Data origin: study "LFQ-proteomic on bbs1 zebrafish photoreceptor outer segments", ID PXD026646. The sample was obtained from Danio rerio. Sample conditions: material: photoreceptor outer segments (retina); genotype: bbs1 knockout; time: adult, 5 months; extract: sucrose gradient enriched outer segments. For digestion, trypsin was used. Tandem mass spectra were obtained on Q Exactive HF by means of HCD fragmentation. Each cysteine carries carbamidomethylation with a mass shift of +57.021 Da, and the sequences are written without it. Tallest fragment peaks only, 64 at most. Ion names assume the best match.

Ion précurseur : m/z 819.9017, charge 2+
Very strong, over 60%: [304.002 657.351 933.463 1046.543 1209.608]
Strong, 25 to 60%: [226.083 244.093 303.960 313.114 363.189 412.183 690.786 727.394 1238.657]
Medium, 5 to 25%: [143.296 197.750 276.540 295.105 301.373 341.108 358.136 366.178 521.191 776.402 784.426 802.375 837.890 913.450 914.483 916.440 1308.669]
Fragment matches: b2-H2O (226.08), b2 (244.09), b3-H2O (313.11), y3 (363.19), b4-H2O (412.18), y8-NH3 (916.44), y8 (933.46), y9 (1046.54), y10 (1209.61), y11 (1308.67)
Match: ENSVYLSQNQLSEK (90%)
Modified residues: none; Formula: C69H111N19O27; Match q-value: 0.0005; Protein match: ER membrane protein complex subunit 10 (emc10, A7E2M3); Protein positions: 73-86; Protein's organism: Danio rerio; Residues whose order the peaks leave open: E1-N2, S7-L11, S12-K14